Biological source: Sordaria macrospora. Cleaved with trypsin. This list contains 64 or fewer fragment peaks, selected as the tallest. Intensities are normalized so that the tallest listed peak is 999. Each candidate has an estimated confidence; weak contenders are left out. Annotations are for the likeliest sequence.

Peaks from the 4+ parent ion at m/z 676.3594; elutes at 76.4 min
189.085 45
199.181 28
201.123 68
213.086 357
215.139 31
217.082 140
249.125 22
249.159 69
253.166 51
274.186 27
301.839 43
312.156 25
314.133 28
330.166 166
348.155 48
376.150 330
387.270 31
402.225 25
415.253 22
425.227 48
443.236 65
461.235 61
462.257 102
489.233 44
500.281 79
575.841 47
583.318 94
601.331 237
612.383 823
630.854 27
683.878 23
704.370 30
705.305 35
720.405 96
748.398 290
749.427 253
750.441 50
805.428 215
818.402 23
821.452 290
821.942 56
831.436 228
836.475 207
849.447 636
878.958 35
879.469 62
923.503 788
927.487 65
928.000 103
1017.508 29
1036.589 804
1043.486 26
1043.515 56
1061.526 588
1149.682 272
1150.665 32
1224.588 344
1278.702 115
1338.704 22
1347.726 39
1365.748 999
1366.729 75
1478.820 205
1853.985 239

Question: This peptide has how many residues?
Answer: Length: 23 residues.

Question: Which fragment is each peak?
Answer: 274.186: y(2), 387.270: y(3), 612.383: y(5), 836.475: y(7), 923.503: y(8), 462.257: y(8) 2+, 1036.589: y(9), 1149.682: y(10), 1278.702: y(11), 1365.748: y(12), 1478.820: y(13), 821.452: y(14) 2+, 878.958: y(15) 2+, 1853.985: y(16), 927.487: y(16) 2+, 500.281: b(4), 601.331: b(5), 748.398: b(6), 849.447: b(7), 425.227: b(7) 2+, 1061.526: b(9), 1224.588: b(10), 630.854: y(11)-H2O 2+, 1347.726: y(12)-H2O, 253.166: b(2)-NH3, 583.318: b(5)-H2O, 831.436: b(7)-H2O, 1043.515: b(9)-H2O, 720.405: a(6), 189.085: internal SE-CO, 201.123: internal IS, 213.086: internal PD, 217.082: internal SE, 249.125: internal TF, 312.156: internal ISE-H2O, 314.133: internal TPD, 330.166: internal ISE, 376.150: internal PDY, 489.233: internal PDYI, 705.305: internal PDYISE

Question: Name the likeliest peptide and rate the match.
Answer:
#1 LRTETFTPDYISEIISSHPQLVR, 99%

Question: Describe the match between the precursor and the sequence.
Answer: Theoretical m/z 676.3592; mass error +0.4 ppm.

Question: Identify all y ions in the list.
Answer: y2, y3, y5, y7, y8, y9, y10, y11, y12, y13, y14, y15 and y16.

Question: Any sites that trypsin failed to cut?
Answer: The enzyme failed to cut after R2, giving a count of 1.